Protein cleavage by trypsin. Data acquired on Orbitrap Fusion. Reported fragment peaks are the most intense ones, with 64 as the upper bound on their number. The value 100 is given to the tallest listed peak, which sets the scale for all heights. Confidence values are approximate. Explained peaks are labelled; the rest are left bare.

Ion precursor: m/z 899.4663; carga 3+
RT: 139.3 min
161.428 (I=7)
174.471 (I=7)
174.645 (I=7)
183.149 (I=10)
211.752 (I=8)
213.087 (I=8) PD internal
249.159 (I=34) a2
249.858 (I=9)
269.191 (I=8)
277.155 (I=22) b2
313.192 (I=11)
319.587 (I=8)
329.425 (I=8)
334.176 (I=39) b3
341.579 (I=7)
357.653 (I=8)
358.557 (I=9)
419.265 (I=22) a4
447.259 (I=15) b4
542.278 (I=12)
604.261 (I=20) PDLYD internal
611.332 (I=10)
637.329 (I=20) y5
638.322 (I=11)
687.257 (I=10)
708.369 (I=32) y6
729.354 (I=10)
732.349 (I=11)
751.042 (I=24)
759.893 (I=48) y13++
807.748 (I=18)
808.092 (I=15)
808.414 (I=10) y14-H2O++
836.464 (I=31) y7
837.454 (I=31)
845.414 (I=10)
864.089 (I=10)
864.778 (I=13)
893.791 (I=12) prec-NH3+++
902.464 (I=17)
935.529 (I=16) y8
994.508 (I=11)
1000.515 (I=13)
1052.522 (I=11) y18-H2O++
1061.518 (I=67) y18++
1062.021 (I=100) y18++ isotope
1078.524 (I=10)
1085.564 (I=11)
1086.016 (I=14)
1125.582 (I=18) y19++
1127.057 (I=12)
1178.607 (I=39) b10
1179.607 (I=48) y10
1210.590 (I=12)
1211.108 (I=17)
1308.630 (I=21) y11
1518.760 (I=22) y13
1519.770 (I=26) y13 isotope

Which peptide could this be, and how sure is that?
  YIGIKPDLYDPIEEDVKAYLRGE (confidence 99%)

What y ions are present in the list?
y5, y6, y7, y8, y10, y11, y13, y18 and y19.